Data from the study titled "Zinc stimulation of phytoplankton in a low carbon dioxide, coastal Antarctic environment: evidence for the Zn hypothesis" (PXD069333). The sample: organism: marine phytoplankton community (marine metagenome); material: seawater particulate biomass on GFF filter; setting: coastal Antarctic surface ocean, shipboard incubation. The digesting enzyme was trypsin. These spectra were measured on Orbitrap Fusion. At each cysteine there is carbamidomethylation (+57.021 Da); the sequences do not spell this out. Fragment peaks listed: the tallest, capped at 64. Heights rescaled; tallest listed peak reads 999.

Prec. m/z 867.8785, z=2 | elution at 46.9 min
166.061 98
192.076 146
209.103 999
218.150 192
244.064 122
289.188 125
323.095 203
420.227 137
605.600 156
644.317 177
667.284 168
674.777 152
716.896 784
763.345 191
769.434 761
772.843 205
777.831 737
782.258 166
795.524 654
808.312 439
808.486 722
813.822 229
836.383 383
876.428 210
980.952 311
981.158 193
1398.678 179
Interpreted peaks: y2 (218.150), y3 (289.188), y4 (420.227), y8 (763.345), y9 (876.428), b2 (209.103), b6-64 (667.284)
Peptide call: AHM[+15.9949]M[+15.9949]EVQINGGDMAAK (very likely)
Mods: oxidation on M3 and oxidation on M4; Molecular formula: C69H115N21O25S3; Calculated monoisotopic mass: 1733.7535 Da; Error: -6.4 ppm; Bonds covered: 6 of 15; Neutral mass: 1733.742 Da